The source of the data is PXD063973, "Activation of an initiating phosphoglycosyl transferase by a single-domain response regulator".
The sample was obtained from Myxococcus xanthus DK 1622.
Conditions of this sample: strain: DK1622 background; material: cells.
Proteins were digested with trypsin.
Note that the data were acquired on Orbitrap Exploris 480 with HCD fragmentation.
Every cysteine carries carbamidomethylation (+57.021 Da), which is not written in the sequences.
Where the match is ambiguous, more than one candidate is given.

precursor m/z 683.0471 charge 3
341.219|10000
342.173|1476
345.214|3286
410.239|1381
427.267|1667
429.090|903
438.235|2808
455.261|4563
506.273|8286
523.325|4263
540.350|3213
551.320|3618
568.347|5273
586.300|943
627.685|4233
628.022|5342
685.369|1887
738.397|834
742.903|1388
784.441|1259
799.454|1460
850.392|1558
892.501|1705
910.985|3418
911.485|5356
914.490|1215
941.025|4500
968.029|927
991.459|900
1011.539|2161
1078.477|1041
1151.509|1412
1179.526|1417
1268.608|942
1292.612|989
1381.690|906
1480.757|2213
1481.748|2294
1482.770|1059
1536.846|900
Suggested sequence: LIGGLIMTHSDDAGLIVPPK
Reliability: about even, 60%
Competing matches: none of these [about even, 40%]
Observed mass: 2046.119 Da
Assigned peaks: 341.219: b4; 892.501: y9-17; 910.985: y18(2+); 911.485: y18(2+)+i; 1381.690: b14; 1480.757: y14; 1481.748: y14+i